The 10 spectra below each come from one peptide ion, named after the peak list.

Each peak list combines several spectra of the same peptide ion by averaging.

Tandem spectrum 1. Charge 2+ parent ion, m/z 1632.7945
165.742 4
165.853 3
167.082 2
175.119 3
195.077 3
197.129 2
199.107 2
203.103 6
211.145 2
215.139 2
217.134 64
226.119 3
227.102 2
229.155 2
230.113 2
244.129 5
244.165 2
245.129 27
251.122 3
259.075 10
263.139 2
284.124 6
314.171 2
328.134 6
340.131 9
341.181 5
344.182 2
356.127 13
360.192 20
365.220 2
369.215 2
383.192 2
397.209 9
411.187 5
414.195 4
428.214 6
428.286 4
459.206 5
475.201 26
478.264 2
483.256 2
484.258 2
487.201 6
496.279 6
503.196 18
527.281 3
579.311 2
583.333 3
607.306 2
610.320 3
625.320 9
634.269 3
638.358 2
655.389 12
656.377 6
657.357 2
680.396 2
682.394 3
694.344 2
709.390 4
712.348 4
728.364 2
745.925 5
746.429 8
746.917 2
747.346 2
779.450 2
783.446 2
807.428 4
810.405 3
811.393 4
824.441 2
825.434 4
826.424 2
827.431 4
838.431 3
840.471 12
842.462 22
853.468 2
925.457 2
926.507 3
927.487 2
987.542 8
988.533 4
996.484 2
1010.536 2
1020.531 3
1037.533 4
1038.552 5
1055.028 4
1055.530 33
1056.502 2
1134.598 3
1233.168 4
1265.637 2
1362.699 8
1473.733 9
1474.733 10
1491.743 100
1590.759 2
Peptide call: M[+15.9949]AYTTFSQTKNDQLKEPMFFGQPVNVAR [90%]
Protein: Ribonucleoside-diphosphate reductase 1 subunit beta (nrdB, P69924) | Order not fixed by the main ion series: M1-K15, P23-A27
Peaks accounted for: y1 175.119; y6-NH3 638.358; y6 655.389; y7 783.446; y8 840.471; y9 987.542; y9 iso1 988.533; y10 1134.598; y11 1265.637; y12 1362.699; y13-H2O 1473.733; y13-NH3 1474.733; y13 1491.743

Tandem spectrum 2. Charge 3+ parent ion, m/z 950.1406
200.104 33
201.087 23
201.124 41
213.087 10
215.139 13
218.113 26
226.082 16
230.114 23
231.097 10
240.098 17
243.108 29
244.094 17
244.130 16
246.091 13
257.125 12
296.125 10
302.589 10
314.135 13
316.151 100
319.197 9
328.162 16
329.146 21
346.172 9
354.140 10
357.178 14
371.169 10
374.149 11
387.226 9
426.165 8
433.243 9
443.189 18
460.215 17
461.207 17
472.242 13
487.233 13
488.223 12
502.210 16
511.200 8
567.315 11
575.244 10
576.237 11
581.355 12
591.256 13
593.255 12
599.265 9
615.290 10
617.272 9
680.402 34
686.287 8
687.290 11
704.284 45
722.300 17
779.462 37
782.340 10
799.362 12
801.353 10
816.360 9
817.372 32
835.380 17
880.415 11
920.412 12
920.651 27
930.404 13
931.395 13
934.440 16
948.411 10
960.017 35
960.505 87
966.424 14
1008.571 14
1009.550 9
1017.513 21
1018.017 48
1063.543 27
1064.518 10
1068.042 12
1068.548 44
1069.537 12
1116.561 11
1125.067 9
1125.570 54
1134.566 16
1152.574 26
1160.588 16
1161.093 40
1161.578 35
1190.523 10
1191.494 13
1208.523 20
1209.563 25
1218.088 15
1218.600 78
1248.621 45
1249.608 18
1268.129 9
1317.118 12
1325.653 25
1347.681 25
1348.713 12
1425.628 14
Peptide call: SLDVDANTNGQVVIRDSAINEGFNTAK [90%]
Protein: Putative acyl-CoA thioester hydrolase YbhC (ybhC, P46130) | Order not fixed by the main ion series: S1-L2, V4-T8, G10-S17, A18-I19, N20-F23, T25-K27
Peaks accounted for: b2 201.124; b3 316.151; y3 319.197; y4 433.243; b8-NH3 799.362; b8 816.360; y8 880.415; b9 930.404; b9 iso1 931.395; y18++ 960.017; y10 1064.518; y11-NH3 1134.566; y12-H2O 1248.621; y12-NH3 1249.608

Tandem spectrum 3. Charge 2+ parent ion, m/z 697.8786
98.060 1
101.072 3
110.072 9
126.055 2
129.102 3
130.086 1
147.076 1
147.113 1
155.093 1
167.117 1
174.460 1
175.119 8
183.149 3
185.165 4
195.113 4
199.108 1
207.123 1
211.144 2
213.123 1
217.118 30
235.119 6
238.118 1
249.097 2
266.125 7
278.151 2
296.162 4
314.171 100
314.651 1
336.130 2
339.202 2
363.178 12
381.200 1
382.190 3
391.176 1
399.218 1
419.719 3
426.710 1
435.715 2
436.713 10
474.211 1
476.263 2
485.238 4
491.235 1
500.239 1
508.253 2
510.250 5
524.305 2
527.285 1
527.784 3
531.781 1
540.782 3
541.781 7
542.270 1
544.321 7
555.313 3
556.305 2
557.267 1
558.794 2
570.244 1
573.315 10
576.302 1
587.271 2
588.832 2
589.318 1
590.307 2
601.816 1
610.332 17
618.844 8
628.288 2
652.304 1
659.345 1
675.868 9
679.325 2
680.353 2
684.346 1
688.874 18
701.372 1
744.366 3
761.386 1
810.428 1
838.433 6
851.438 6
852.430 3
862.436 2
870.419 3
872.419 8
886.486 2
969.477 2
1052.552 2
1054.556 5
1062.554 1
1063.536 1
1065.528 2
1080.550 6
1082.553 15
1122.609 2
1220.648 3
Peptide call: GTPPNLRDQLQR [90%]
Protein: Nucleoid-associated protein YejK (yejK, P33920) | Order not fixed by the main ion series: G1-T2, P3-R7, Q9-Q11
Peaks accounted for: Q immonium 101.072; y1 175.119; b3-H2O 238.118; y6-H2O++ 399.218; y4 544.321; b11-H2O++ 601.816; y10-NH3++ 610.332; y10++ 618.844; y5 659.345; prec-H2O++ 688.874; b8 851.438; b8 iso1 852.430; y9-NH3 1122.609; b11 1220.648

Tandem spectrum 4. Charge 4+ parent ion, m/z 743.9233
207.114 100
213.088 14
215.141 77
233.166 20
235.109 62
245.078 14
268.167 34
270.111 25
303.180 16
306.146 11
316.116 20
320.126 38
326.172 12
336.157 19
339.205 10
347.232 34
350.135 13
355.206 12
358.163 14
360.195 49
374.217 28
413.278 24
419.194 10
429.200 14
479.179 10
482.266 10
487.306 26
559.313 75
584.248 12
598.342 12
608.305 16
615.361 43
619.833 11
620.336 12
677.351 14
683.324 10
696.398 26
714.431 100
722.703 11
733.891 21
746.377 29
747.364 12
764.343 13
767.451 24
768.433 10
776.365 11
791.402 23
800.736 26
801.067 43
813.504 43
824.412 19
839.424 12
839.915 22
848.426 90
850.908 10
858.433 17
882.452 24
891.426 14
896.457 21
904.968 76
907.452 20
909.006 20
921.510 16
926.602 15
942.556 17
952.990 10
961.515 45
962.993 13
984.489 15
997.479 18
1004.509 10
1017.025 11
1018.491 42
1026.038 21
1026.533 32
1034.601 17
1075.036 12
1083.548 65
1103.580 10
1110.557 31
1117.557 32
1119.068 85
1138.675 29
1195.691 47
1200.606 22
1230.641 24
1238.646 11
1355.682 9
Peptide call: MVKTQRVVITPGEPAGIGPDLVVQLAQR [90%]
Protein: 4-hydroxythreonine-4-phosphate dehydrogenase (pdxA, P19624) | Order not fixed by the main ion series: M1-V8, I9-T10, P11-E13, P14-I17, P19-D20, Q27-R28
Peaks accounted for: y2 303.180; y3 374.217; y4 487.306; y11++ 598.342; y5 615.361; y6 714.431; y15++ 767.451; y7 813.504; y18++ 909.006; y8 926.602; b8 942.556; y10 1138.675; y11 1195.691

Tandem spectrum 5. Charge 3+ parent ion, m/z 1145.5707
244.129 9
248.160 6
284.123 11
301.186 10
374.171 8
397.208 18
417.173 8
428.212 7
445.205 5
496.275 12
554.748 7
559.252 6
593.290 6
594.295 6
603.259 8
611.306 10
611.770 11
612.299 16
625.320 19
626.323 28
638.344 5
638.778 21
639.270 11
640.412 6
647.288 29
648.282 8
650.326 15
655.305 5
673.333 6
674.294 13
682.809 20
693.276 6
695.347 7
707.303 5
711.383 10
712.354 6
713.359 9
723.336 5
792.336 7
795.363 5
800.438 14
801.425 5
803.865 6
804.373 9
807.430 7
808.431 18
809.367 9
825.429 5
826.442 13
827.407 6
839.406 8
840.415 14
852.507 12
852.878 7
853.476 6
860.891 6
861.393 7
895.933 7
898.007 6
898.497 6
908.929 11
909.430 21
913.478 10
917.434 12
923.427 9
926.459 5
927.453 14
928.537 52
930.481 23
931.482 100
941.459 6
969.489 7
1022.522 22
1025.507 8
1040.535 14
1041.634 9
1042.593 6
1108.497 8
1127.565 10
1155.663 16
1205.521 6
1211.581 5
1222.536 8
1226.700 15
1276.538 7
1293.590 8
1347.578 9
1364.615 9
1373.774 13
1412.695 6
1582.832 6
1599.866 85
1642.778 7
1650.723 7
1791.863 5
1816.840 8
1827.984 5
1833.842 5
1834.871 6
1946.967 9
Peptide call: HHQTY[+44.9851]VNNANAALENLPEFANLPVEELITK [90%]
Order not fixed by the main ion series: H1-A11, A12-L16, P17-E18, N21-L22, P23-I28, T29-K30
Peaks accounted for: y2 248.160; internal PEF 374.171; internal ALEN 428.212; internal PEFA 445.205; internal PEFAN 559.252; b11-H2O++ 639.270; b11++ 648.282; y14++ 800.438; b15-H2O++ 852.878; b16-H2O++ 909.430; y8 928.537; y10 1155.663; y11 1226.700; y12 1373.774; y14-NH3 1582.832; y14 1599.866

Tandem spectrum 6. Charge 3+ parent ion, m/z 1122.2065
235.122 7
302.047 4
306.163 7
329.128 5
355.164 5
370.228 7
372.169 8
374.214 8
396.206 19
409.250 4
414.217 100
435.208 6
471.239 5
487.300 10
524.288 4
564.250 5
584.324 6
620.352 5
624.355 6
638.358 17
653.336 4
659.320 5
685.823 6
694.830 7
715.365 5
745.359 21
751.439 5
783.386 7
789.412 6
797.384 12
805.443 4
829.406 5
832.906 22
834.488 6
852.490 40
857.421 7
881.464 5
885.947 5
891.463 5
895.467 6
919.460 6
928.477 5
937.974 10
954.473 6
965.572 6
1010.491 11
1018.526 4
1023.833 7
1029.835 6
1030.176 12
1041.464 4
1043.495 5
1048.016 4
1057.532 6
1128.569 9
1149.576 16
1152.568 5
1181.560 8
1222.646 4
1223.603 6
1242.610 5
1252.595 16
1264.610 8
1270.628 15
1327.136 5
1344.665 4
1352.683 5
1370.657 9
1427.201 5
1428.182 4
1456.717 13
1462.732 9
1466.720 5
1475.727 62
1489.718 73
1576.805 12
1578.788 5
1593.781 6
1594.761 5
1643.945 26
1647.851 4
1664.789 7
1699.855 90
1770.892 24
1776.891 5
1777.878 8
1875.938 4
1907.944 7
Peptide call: LYHPISGIEMEWHAPIPQ[+0.9840]DMVELIEEMR [99%]
Order not fixed by the main ion series: L1-Y2, P4-I5, S6-I8, E9-E11, P15-I16, P17-Q18, E22-L23, M27-R28
Peaks accounted for: y2 306.163; b3-H2O 396.206; b3 414.217; y3 435.208; y4 564.250; b5 624.355; y5-H2O 659.320; b13++ 797.384; b14++ 832.906; y7 919.460; b16++ 937.974; y8 1018.526; y26+++ 1030.176; y17++ 1048.016; y9 1149.576; b21++ 1223.603; y20++ 1242.610; b11-H2O 1252.595; y10 1264.610; b11 1270.628; b23++ 1344.665; b12 1456.717; b13 1593.781; b13 iso1 1594.761; b14 1664.789

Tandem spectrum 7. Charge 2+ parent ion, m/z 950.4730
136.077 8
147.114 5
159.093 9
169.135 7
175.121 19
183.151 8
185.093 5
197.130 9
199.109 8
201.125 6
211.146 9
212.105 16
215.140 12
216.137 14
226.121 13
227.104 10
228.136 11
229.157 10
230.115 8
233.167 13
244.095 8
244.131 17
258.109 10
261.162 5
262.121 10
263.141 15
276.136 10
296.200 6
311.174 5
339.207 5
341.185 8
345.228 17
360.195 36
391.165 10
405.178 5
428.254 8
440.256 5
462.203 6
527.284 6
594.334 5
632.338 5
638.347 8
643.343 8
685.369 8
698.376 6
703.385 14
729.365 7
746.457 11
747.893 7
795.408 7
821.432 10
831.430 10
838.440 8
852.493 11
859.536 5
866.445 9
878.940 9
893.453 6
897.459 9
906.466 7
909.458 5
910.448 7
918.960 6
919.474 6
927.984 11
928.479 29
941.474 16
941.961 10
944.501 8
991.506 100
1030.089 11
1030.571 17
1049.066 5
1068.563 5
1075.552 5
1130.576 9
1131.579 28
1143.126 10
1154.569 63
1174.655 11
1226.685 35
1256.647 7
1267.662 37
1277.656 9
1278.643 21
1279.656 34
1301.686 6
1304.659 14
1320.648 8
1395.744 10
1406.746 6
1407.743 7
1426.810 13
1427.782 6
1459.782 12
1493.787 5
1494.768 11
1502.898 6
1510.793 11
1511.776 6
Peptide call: [+43.0058]-AFQDKLYPFTWDAVR [98%]
Protein: Maltose/maltodextrin-binding periplasmic protein (malE, P0AEX9) | Order not fixed by the main ion series: P8-D12, A13-V14
Peaks accounted for: Y immonium 136.077; W immonium 159.093; y1 175.121; b2 262.121; y3 345.228; internal FQD 391.165; y11++ 698.376; b6-NH3 729.365; y14++ 893.453; b7 909.458; prec-H2O++ 941.474; prec-NH3++ 941.961; y8 991.506; y9 1154.569; y10 1267.662; y11 1395.744; y12 1510.793; y12 iso1 1511.776

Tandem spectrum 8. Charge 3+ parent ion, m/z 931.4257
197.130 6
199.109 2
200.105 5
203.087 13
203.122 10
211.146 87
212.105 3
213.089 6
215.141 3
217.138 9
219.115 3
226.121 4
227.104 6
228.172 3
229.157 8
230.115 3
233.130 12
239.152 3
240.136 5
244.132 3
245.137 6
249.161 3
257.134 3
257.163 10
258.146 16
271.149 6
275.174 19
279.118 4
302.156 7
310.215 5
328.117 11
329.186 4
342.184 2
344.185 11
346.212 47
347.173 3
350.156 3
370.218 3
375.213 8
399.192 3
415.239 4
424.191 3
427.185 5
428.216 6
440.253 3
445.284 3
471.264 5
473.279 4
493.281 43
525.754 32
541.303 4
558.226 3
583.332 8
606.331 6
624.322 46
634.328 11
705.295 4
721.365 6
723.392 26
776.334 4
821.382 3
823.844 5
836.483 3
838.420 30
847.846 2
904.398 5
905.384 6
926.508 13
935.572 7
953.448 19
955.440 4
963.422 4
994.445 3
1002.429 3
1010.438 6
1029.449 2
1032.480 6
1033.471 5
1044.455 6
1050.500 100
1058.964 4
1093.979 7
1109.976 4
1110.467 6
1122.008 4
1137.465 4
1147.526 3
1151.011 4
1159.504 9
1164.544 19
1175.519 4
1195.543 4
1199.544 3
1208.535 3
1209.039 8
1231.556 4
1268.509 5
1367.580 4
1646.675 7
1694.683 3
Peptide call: VGCMLAMVPLYPYSCNPDDVMFAQK [90%]
Order not fixed by the main ion series: V1-C15, Q24-K25
Peaks accounted for: internal VP 197.130; internal AQ 200.105; internal AM 203.087; internal PL 211.146; internal NP 212.105; internal PD 213.089; internal ML-CO 217.138; internal FA 219.115; internal ML 245.137; y2-H2O 257.163; y2-NH3 258.146; y2 275.174; internal MF 279.118; internal AMV 302.156; internal VPL 310.215; internal PDD 328.117; y3-NH3 329.186; y3 346.212; internal FAQ 347.173; internal MFA 350.156; internal LAMV 415.239; internal YPY 424.191; internal PDDV 427.185; internal PLYP 471.264; internal VPLY 473.279; y4 493.281; y9++ 525.754; internal PDDVM 558.226; y5 624.322; internal PLYPY 634.328; internal PDDVMF 705.295; internal PLYPYS 721.365; y6 723.392; y7 838.420; y8 953.448; y9-NH3 1033.471; y9 1050.500; y10-NH3 1147.526; y10 1164.544

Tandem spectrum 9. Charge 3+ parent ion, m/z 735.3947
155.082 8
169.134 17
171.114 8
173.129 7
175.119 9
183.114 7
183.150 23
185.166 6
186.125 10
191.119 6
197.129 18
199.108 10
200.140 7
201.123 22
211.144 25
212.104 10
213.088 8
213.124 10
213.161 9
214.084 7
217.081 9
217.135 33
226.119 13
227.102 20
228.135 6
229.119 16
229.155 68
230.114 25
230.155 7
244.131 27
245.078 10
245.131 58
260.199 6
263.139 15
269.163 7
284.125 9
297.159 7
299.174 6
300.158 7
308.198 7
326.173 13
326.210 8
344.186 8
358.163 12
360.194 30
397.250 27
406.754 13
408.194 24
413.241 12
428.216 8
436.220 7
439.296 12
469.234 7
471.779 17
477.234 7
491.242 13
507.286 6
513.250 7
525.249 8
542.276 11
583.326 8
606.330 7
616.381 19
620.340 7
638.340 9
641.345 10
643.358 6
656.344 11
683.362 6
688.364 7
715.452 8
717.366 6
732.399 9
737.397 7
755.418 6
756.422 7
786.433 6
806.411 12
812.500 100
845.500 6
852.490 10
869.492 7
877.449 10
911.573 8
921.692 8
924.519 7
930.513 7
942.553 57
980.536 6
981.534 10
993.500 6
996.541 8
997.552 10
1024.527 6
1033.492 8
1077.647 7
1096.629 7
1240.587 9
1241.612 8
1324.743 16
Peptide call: IEDFKVEGDTKPELELTLK [90%]
Protein: Small ribosomal subunit protein uS8 (rpsH, P0A7W7) | Order not fixed by the main ion series: I1-E2, F4-K5, E7-D9, T10-K11, E13-T17, L18-K19
Peaks accounted for: y4-NH3++ 229.155; y2 260.199; b3 358.163; y8++ 471.779; b6 732.399; y14++ 786.433; y7 845.500; y8 942.553; y17++ 981.534; b9 1033.492

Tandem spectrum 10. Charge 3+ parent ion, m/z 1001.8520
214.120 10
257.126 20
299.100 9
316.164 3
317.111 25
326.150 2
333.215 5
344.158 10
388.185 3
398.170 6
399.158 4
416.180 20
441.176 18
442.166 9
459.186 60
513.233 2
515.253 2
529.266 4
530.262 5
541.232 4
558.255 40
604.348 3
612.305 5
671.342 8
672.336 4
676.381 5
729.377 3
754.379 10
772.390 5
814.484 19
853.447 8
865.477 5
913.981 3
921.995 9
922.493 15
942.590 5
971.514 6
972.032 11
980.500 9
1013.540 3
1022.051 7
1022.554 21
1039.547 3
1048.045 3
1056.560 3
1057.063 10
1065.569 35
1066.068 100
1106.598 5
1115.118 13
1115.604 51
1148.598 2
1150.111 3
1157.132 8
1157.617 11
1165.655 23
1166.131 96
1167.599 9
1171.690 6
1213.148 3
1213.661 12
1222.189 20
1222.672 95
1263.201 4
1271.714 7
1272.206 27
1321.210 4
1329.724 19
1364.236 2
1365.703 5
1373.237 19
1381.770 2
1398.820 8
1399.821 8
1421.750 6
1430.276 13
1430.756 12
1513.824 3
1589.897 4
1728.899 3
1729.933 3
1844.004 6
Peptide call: VNSDVLTVSTVN[+45.9877]SQDQVTQKPLRDSVK [90%]
Protein: DNA-binding protein Fis (fis, P0A6R3) | Order not fixed by the main ion series: V1-N2, S3-D4, L6-T7, V8-V11, S13-Q14, Q16-V17, T18-Q19, P21-L22, R23-D24, S25-K27
Peaks accounted for: b2 214.120; y3 333.215; a4 388.185; b4-H2O 398.170; b4-NH3 399.158; b4 416.180; b5 515.253; y5 604.348; b7 729.377; y7 814.484; y8 942.590; b11 1115.604; y10 1171.690; y12-NH3 1381.770; y12 1398.820; y12 iso1 1399.821; y13 1513.824; y15 1728.899

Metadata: Taxon: Escherichia coli. Tandem mass spectra were obtained by HCD.